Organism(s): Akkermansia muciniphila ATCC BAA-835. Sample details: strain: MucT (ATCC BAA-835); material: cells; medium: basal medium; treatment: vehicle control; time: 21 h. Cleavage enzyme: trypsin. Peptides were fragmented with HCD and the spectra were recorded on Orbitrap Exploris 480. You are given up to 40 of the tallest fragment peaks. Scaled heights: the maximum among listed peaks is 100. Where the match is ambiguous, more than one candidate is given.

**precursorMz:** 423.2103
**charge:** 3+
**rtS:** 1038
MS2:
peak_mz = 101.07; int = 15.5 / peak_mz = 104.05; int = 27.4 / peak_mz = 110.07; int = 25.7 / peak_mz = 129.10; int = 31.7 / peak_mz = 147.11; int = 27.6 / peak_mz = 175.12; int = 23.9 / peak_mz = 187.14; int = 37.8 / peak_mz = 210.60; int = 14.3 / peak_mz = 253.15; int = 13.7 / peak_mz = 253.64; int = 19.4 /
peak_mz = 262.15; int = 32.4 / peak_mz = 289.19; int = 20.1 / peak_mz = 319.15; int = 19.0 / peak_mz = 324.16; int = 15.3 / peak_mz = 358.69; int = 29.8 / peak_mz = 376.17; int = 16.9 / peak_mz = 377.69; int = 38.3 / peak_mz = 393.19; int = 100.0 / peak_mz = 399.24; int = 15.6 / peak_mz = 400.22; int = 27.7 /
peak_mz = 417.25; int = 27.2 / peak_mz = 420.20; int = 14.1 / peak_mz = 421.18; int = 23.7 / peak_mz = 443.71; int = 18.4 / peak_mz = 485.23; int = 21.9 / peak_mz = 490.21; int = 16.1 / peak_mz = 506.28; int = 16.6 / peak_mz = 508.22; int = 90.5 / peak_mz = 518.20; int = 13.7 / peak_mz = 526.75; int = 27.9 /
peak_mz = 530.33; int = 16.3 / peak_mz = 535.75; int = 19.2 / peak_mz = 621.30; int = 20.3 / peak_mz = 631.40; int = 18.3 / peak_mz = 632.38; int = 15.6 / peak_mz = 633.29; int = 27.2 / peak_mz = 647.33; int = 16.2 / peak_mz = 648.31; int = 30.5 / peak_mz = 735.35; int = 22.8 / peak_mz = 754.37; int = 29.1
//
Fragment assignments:
m/z 175.12: y1 +R
m/z 262.15: y2 +S
m/z 393.19: y3 +M
m/z 508.22: y4 +D
m/z 621.30: y5 +I
m/z 735.35: y6 +N
m/z 420.20: b4
m/z 210.60: b4²⁺
m/z 647.33: b6 +LN
m/z 324.16: b6²⁺
m/z 376.17: y3-NH3
m/z 490.21: y4-H2O
m/z 319.15: b3-H2O
m/z 101.07: a1
m/z 104.05: imm(M)
m/z 110.07: imm(H)
Peptide: QAHT[-18.0106]LNIDMSR
ID confidence: fair, 80%
Alternative assignments: other (speculative, 20%)
Precursor neutral mass: 1266.609 Da